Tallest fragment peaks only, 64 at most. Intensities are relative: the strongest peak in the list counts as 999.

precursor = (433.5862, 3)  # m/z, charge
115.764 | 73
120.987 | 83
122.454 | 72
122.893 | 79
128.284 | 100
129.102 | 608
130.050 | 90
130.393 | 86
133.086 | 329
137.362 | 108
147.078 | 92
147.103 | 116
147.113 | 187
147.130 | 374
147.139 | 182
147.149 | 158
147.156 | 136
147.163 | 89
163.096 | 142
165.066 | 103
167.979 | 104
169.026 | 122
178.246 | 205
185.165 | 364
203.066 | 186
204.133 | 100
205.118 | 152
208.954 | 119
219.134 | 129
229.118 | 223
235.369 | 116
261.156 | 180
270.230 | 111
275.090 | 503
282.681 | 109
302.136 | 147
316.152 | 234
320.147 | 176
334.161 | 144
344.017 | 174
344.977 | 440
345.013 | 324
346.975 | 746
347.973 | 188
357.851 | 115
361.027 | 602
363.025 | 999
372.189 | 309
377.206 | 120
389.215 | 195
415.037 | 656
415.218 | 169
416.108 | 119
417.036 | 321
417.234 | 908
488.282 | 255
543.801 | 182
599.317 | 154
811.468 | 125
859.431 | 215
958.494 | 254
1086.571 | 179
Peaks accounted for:
y1 +K: 147.113
y2 +G: 204.133
y3 +G: 261.156
y4 +Q: 389.215
y5 +V: 488.282
y8 +ENQ: 859.431
y9 +V: 958.494
y10(2+) +K: 543.801
b7: 811.468
y1-H2O: 129.102
y4-NH3: 372.189
y6-NH3: 599.317
a2: 185.165
Best candidate: VIKVENQVQGGK
Confidence: firm
Molecular formula: C56H99N17O18 | Share of listed intensity explained: 22% | Bond coverage: 8 of 11 | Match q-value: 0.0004 | Source protein: Glucosamine-6-phosphate deaminase (nagB, Q97Q16) | Location: 3-14 | Precursor neutral mass: 1297.737 Da | Order not shown by the fragments: V1-I2, E5-Q7

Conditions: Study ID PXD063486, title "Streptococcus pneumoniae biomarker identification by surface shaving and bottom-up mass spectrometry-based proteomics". The sample under study is from Streptococcus pneumoniae. Experimental condition: strain: CCUG 17113; material: intact cells (surface-shaved peptides); medium: Columbia agar with 5% horse blood; time: 18 h (stationary phase); extract: trypsin surface shaving; method: Orbitrap Fusion Lumos, DDA. Enzyme used for proteolysis: trypsin.